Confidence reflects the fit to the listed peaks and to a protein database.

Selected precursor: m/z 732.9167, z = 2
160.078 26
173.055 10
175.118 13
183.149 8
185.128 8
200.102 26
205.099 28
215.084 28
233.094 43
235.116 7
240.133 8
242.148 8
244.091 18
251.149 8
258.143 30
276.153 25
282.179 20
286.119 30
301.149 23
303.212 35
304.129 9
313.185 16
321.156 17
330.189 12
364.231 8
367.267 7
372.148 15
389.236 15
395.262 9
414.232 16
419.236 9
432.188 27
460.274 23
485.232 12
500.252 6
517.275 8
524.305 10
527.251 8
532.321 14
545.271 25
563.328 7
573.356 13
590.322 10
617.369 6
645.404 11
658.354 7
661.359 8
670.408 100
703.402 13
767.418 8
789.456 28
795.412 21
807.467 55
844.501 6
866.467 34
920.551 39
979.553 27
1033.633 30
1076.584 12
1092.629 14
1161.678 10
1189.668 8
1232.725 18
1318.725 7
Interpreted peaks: y(2) +EK at 276.153, y(3) +I at 389.236, y(4) +A at 460.274, y(5) +I at 573.356, y(6) +P at 670.408, y(7) +H at 807.467, y(8) +I at 920.551, y(9) +L at 1033.633, y(11) +AQ at 1232.725, b(2) +MT at 233.094, b(3) +A at 304.129, b(4) +Q at 432.188, b(5) +L at 545.271, b(6) +I at 658.354, b(7) +H at 795.412, b(10) +PIA at 1076.584, b(11) +I at 1189.668, y(2)-H2O at 258.143, y(7)-H2O at 789.456, b(2)-H2O at 215.084, b(3)-H2O at 286.119, a(2) at 205.099, a(5) at 517.275, a(7) at 767.418, a(11) at 1161.678, int IA at 185.128, int AQ at 200.102, int HP at 235.116, int QL at 242.148, int IH at 251.149, int PIA at 282.179, int TAQ at 301.149, int AQL at 313.185, int LIH at 364.231, int PIAI at 395.262, int TAQL at 414.232, int HPIA at 419.236, int PIAIE at 524.305
Potential peptides:
* MTAQLIHPIAIEK - confident
PTMs: none
Elemental formula: C66H113N17O18S
Monoisotopic mass: 1463.8170 Da
Error: +1.2 ppm
Backbone bonds with an ion: 10 of 12
Neutral mass: 1463.819 Da
Residues whose order the peaks leave open: M1-T2, E12-K13

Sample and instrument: Protease for the digest: trypsin. Spectra were acquired on Q Exactive.